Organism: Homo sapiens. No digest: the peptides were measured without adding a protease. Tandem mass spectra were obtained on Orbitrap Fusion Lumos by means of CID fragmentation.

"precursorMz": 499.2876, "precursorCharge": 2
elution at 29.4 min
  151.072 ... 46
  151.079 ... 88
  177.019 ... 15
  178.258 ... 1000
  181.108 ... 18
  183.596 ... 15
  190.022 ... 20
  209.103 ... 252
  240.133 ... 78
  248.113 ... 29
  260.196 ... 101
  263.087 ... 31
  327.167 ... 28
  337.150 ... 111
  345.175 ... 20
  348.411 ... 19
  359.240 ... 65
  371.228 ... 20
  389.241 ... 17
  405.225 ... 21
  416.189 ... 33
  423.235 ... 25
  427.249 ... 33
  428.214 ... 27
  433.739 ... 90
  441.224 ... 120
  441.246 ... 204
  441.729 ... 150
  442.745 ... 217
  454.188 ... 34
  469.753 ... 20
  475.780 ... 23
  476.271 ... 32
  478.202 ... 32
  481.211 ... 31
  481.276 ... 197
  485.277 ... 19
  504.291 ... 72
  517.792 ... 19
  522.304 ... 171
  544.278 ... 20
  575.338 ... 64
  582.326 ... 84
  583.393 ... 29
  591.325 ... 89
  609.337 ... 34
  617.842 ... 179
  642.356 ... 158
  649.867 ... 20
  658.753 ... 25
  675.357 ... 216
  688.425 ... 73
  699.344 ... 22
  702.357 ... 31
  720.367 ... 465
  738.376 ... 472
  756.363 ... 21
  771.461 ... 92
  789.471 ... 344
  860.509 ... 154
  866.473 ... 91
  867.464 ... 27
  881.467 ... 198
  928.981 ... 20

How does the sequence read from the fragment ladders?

Taking the precursor at m/z 499.2876 with its charge of 2+, we get a neutral mass of 996.561 Da.

y ladder as read from the C-terminus, with water plus a proton (19.018) as the base:
y2 260.196: +241.178 = a mass that would fit K + L/I
y3 389.241: +129.045 = E
y4 476.271: +87.030 = S
y5 575.338: +99.067 = V
y6 688.425: +113.087 = L/I
y7 789.471: +101.046 = T
y8 860.509: +71.038 = A
Gap from the last y ion to MH+: 137.06 = H

Beginning at a proton (1.007), read the b ions from the N-terminus:
b2 209.103: +208.096 = a mass that would fit A + H
b4 423.235: +214.132 = a mass that would fit L/I + T
b5 522.304: +99.069 = V
b6 609.337: +87.033 = S
b7 738.376: +129.039 = E
b8 866.473: +128.097 = K
(MH+ - H2O) less the final b ion: 113.08 = L/I

HATIVSEKL is the matched peptide, and its calculated mass is 996.560 Da. The mass differences alone cannot distinguish L from I.

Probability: 99%
Fragment matches:
- y2, 260.196
- y3, 389.241
- y4, 476.271
- y5, 575.338
- y6, 688.425
- y7, 789.471
- y8, 860.509
- b2, 209.103
- b4, 423.235
- b5, 522.304
- b6, 609.337
- b7, 738.376
- b8, 866.473
- b8++, 433.739
- y3-H2O, 371.228
- y7-H2O, 771.461
- b4-H2O, 405.225
- b5-H2O, 504.291
- b6-H2O, 591.325
- b7-H2O, 720.367
- a2, 181.108
- internal SEK-H2O, 327.167
- internal SEK, 345.175